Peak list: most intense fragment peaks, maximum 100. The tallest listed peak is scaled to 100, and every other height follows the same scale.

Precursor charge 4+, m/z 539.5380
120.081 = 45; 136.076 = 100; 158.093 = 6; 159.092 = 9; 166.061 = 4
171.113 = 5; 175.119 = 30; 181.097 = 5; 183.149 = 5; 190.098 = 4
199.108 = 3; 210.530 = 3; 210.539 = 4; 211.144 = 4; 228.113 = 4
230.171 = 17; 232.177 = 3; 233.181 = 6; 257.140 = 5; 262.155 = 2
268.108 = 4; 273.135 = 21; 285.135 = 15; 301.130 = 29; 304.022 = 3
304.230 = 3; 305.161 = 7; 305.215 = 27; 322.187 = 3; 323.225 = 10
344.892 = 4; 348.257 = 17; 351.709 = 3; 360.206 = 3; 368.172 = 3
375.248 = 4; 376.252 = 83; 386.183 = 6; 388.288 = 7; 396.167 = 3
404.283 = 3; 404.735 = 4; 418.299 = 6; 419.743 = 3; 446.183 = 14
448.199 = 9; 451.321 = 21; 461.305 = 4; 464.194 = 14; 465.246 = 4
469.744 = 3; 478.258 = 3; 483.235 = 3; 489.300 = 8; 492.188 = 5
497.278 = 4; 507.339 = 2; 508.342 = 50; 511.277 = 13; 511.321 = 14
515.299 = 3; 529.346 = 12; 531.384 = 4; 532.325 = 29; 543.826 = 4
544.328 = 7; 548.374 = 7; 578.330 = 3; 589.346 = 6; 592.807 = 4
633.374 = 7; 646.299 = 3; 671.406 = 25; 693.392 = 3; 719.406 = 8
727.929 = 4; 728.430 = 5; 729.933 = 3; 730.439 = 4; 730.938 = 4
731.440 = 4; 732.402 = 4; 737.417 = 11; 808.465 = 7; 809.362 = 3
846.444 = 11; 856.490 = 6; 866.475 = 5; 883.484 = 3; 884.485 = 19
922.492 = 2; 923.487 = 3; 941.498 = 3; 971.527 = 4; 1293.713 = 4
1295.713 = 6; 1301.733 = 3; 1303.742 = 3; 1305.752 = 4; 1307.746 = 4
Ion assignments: 120.081: imm F, 136.076: imm Y, 171.113: int PT-CO, 181.097: int PT-H2O, 199.108: int PT, 257.140: int FH-CO, 273.135: int HY-CO, 285.135: int FH, 301.130: int HY, 305.215: intact tag, 348.257: a1, 368.172: int TFH-H2O, 376.252: b1, 386.183: int TFH, 404.735: y4(2+), 448.199: int FHY, 451.321: y1, 464.194: int HYY, 483.235: int PTFH, 508.342: y2, 511.277: b6(2+), 511.321: a2, 592.807: b7(2+), 646.299: int PTFHY, 671.406: y3, 719.406: b4-H2O, 737.417: b4, 808.465: y4, 809.362: int PTFHYY, 856.490: a5, 866.475: b5-H2O, 884.485: b5, 971.527: y5
Best match: (tmtpro)-AYPTFHYYHYGK(tmtpro) - 0.99
Mods: a TMTpro tag on the N-terminus and a TMTpro tag on K12
Chemical formula: C93[13C]14H145N19[15N]4O24
Explained intensity: 61%
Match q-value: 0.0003
From protein: Protein disulfide-isomerase A5 (Pdia5, Q5I0H9)
Order taken from the database: Y2-T4

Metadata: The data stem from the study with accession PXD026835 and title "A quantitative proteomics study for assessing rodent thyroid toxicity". The biological material was derived from Rattus norvegicus. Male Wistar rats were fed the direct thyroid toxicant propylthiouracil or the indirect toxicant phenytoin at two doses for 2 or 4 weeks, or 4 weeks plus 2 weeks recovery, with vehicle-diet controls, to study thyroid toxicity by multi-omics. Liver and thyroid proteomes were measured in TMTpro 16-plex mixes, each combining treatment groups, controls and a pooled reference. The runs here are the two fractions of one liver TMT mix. Experimental condition: strain: Wistar (RjHan:WI), male; material: liver; fraction: 1. Proteins were subjected to digestion with trypsin. Recorded with HCD fragmentation (instrument: Q Exactive HF).